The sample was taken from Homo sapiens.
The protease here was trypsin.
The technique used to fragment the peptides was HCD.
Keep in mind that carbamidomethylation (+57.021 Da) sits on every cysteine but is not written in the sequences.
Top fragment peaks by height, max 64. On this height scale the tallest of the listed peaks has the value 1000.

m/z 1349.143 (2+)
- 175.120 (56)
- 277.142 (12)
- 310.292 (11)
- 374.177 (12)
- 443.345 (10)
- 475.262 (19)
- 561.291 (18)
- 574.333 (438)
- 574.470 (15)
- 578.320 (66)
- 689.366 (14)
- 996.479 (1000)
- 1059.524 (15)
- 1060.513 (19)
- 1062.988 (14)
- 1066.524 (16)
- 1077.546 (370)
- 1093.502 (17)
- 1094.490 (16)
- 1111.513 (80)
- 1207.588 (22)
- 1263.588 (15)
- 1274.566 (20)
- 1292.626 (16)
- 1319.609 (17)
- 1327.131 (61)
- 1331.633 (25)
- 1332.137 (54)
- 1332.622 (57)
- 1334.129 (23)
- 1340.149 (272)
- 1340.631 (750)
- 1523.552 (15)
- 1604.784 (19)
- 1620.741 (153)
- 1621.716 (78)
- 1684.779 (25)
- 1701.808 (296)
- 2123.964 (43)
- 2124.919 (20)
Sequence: NGLHRPVSTDFAQYN[+0.9840]SYGDVSGGVR
Match probability: 0.90
Chemical formula: C116H173N35O40
Calculated monoisotopic mass: 2696.2579 Da
Explained intensity: 89%
Source protein: Actin-binding LIM protein 1 (ABLIM1, O14639)
Organism: Homo sapiens
Observed mass: 2696.271 Da
Stretches of unproven order: N1-G2, L3-R5, P6-D10, F11-Q13, S16-G18, S21-V24
Interpreted peaks:
  175.120 y1
  475.262 y5
  574.333 y6
  689.366 y7
  996.479 y10
  1111.513 y11
  1274.566 y12
  1620.741 y15
  1263.588 y23^2
  578.320 b5
  1077.546 b10
  1701.808 b15
  2123.964 b19
  1093.502 y11-H2O
  1094.490 y11-NH3
  561.291 b5-NH3
  1059.524 b10-H2O
  1060.513 b10-NH3
  1207.588 b11-NH3
  1684.779 b15-NH3
  1340.149 p-H2O^2
  1340.631 p-NH3^2